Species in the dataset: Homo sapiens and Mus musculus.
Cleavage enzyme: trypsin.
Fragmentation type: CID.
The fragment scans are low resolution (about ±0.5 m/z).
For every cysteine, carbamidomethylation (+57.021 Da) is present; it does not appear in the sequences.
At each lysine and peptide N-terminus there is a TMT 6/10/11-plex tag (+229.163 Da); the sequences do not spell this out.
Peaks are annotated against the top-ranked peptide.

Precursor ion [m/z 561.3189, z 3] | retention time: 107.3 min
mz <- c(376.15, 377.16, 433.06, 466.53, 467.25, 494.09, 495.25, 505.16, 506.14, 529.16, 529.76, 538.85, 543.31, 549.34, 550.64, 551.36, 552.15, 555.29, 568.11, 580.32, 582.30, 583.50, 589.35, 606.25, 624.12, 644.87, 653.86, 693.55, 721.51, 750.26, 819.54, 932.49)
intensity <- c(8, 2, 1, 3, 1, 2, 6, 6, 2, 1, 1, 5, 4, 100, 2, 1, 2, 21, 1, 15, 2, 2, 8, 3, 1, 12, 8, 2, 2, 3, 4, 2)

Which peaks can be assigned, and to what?
m/z 376.15: y1
m/z 505.16: y2
m/z 606.25: y3
m/z 750.26: y5
m/z 819.54: b5
m/z 495.25: b7++
m/z 538.85: b8++
m/z 653.86: b10++
m/z 580.32: b9-H2O++
m/z 644.87: b10-H2O++
m/z 555.29: precursor-H2O+++
m/z 377.16: y1 isotope
m/z 506.14: y2 isotope

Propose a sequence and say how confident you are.
1) YPDTLLGSTEK (firm)

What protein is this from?
A-type voltage-gated potassium channel KCND3 (KCND3, Q9UK17, Homo sapiens), residues 61 to 71; number of other genes with the same peptide: 1.

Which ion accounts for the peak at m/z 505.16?
m/z 505.16 is due to y2, that is, the last 2 residues (EK), charge 1+.